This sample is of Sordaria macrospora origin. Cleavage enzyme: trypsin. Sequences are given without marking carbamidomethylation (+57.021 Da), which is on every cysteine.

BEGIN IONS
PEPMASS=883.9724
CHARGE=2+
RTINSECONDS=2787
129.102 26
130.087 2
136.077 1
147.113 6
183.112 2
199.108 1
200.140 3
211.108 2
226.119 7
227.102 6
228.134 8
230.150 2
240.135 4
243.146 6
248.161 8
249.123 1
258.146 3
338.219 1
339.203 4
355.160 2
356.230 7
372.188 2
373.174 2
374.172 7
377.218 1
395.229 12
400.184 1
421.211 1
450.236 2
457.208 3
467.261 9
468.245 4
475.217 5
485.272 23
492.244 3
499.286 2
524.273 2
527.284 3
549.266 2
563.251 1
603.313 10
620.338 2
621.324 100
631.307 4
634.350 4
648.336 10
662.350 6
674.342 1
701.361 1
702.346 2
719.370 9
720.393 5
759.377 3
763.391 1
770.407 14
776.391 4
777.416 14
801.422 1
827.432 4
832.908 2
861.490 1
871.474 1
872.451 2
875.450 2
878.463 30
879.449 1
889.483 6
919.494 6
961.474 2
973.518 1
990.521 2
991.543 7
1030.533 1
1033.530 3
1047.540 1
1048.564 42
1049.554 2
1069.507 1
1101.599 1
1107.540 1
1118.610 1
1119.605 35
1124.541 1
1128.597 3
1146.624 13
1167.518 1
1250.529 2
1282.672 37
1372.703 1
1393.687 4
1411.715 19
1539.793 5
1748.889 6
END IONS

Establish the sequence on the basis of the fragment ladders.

Taking the precursor at m/z 883.9724 with its charge of 2+, we get a neutral mass of 1765.930 Da.

Beginning at water plus a proton (19.018), read the y ions from the C-terminus:
y1 147.113: +128.095 = K
y2 248.161: +101.048 = T
y3 395.229: +147.068 = F
y4 524.273: +129.044 = E
y5 621.324: +97.051 = P
y6 720.393: +99.069 = V
y7 777.416: +57.023 = G
y8 878.463: +101.047 = T
y9 991.543: +113.080 = L/I
y10 1048.564: +57.021 = G
y11 1119.605: +71.041 = A
y12 1282.672: +163.067 = Y
y13 1411.715: +129.043 = E
y14 1539.793: +128.078 = K
Step from the last y ion to MH+: 227.14 = maybe A + R, or K + V, or L/I + N, or Q + V; order not shown

b series, reading in from the N-terminus, initial value a proton (1.007):
b2 228.134: +227.127 = maybe A + R, or L/I + N, or Q + V; order not shown
b3 356.230: +128.096 = K
b4 485.272: +129.042 = E
b5 648.336: +163.064 = Y
b6 719.370: +71.034 = A
b7 776.391: +57.021 = G
b8 889.483: +113.092 = L/I
b9 990.521: +101.038 = T
b10 1047.540: +57.019 = G
b11 1146.624: +99.084 = V
b13 1372.703: +226.079 = maybe E + P; order not shown
The gap from the last b ion to the whole peptide (MH+, less water) is 376.22, which corresponds to a gap that this step does not resolve

Sequence with mass gaps: <gap 227.127>KEYAGLTGVPEFTK. Leu and Ile weigh the same, so both are written L.

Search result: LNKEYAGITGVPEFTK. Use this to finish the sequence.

LN weighs 227.127, for the gap of 227.127.
The whole peptide comes to 1765.925 Da, against 1765.930 measured.

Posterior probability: 99%
Peak labels: 129.102 -> y1-H2O; 130.087 -> y1-NH3; 136.077 -> immonium Y; 147.113 -> y1; 199.108 -> internal PE-CO; 200.140 -> a2; 211.108 -> b2-NH3; 227.102 -> internal PE; 228.134 -> b2; 230.150 -> y2-H2O; 240.135 -> internal KE-H2O; 243.146 -> internal NK; 248.161 -> y2; 249.123 -> internal FT; 258.146 -> internal KE; 338.219 -> b3-H2O; 339.203 -> b3-NH3; 356.230 -> b3; 372.188 -> internal NKE; 374.172 -> internal PEF; 377.218 -> y3-H2O; 395.229 -> y3; 421.211 -> internal KEY; 467.261 -> b4-H2O; 468.245 -> b4-NH3; 475.217 -> internal PEFT; 485.272 -> b4; 492.244 -> internal KEYA; 524.273 -> y4; 603.313 -> y5-H2O; 620.338 -> a5; 621.324 -> y5; 631.307 -> b5-NH3; 648.336 -> b5; 701.361 -> b6-H2O; 702.346 -> b6-NH3; 719.370 -> b6; 720.393 -> y6; 759.377 -> b7-NH3; 770.407 -> y14^2; 776.391 -> b7; 777.416 -> y7; 827.432 -> y15^2; 871.474 -> b8-H2O; 872.451 -> b8-NH3; 875.450 -> parent-NH3^2; 878.463 -> y8; 889.483 -> b8; 990.521 -> b9; 991.543 -> y9; 1030.533 -> b10-NH3; 1047.540 -> b10; 1048.564 -> y10; 1101.599 -> y11-H2O; 1119.605 -> y11; 1128.597 -> b11-H2O; 1146.624 -> b11; 1282.672 -> y12; 1372.703 -> b13; 1393.687 -> y13-H2O; 1411.715 -> y13; 1539.793 -> y14